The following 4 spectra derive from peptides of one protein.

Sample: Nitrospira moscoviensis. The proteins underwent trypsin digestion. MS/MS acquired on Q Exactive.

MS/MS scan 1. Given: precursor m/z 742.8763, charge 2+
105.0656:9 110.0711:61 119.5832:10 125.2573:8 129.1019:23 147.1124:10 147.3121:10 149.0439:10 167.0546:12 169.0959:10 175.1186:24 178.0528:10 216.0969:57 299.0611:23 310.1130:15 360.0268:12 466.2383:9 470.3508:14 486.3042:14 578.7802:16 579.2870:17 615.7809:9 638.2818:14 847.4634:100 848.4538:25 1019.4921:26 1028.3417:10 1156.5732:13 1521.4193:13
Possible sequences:
1. SQIHGDPYTPTLR (almost certain)
Ions assigned: [(110.0711, "Imm-H"), (175.1186, "y1"), (216.0969, "b2"), (310.1130, "internal HGD"), (466.2383, "b4"), (486.3042, "y4"), (578.7802, "y10++"), (579.2870, "y10++ 13C"), (638.2818, "b6"), (847.4634, "y7"), (1156.5732, "y10")]

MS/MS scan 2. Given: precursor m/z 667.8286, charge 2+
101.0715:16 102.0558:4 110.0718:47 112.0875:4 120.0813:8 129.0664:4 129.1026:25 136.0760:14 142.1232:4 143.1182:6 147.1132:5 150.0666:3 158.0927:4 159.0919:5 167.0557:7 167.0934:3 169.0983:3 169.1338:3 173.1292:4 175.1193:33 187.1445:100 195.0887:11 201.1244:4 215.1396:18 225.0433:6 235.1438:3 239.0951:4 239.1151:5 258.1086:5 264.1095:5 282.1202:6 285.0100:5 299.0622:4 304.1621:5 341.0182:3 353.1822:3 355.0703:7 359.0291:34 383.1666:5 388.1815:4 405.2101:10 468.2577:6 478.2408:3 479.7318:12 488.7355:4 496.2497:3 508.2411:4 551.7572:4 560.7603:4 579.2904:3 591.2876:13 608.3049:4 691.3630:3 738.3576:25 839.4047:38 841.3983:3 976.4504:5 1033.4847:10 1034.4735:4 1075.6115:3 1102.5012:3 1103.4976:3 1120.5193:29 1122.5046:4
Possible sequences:
1. TLSGHTFWTER (almost certain)
Ions assigned: [(102.0558, "Imm-E"), (110.0718, "Imm-H"), (112.0875, "Imm-R-NH3"), (120.0813, "Imm-F"), (158.0927, "y1-NH3"), (159.0919, "Imm-W"), (167.0934, "internal GH-CO"), (173.1292, "internal LS-CO"), (175.1193, "y1"), (187.1445, "a2"), (195.0887, "internal GH"), (201.1244, "internal LS"), (215.1396, "b2"), (239.1151, "internal HT"), (264.1095, "internal SGH-H2O"), (282.1202, "internal SGH"), (304.1621, "y2"), (383.1666, "internal SGHT"), (388.1815, "y3-NH3"), (405.2101, "y3"), (468.2577, "a5"), (478.2408, "b5-H2O"), (479.7318, "y7-H2O++"), (488.7355, "y7++"), (496.2497, "b5"), (508.2411, "y8-H2O++"), (551.7572, "y9-H2O++"), (560.7603, "y9++"), (579.2904, "b6-H2O"), (591.2876, "y4"), (608.3049, "y10-H2O++"), (738.3576, "y5"), (839.4047, "y6"), (1033.4847, "y8"), (1102.5012, "y9-H2O"), (1103.4976, "y9-NH3"), (1120.5193, "y9")]

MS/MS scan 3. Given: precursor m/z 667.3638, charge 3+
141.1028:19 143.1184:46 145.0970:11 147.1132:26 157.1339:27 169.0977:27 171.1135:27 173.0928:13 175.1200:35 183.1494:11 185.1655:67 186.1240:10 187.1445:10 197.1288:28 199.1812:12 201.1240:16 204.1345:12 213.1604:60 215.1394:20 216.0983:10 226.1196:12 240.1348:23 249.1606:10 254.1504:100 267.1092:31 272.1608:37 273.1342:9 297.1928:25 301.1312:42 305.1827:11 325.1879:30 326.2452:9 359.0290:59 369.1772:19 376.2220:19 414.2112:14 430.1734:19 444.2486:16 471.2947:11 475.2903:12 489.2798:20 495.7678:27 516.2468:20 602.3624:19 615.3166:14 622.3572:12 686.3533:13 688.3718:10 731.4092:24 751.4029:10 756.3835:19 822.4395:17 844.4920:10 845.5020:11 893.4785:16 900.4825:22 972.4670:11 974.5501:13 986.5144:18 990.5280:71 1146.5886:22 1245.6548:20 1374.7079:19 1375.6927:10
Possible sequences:
1. VLIYHEVGDEAFRPLNK (almost certain)
Ions assigned: [(147.1132, "y1"), (185.1655, "a2"), (213.1604, "b2"), (325.1879, "internal PLN"), (326.2452, "b3"), (430.1734, "internal YHE"), (471.2947, "y4"), (756.3835, "y13++"), (845.5020, "y7"), (974.5501, "y8"), (1146.5886, "y10"), (1245.6548, "y11"), (1374.7079, "y12")]

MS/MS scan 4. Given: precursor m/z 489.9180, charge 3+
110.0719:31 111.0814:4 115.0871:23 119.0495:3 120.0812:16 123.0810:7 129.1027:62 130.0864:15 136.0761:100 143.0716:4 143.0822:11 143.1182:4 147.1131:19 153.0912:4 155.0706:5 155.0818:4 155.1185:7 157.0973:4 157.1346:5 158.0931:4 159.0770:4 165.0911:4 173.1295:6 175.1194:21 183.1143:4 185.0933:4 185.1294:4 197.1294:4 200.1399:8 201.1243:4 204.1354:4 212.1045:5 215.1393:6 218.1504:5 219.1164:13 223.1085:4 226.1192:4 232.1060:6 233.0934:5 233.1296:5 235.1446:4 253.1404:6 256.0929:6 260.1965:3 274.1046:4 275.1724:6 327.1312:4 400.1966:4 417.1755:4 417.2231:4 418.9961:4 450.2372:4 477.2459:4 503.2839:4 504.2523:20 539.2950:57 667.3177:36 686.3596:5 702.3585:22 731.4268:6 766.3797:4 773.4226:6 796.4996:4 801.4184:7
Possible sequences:
1. RLPGDYVYSNQR (almost certain)
Ions assigned: [(136.0761, "Imm-Y"), (155.0818, "internal PG"), (158.0931, "y1-NH3"), (175.1194, "y1"), (400.1966, "y3-NH3"), (417.2231, "y3"), (504.2523, "y4"), (539.2950, "b5"), (667.3177, "y5"), (702.3585, "b6"), (766.3797, "y6"), (801.4184, "b7")]

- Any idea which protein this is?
  Plastocyanin-like domain-containing protein (NITMOv2_3660, A0A0K2GHG0).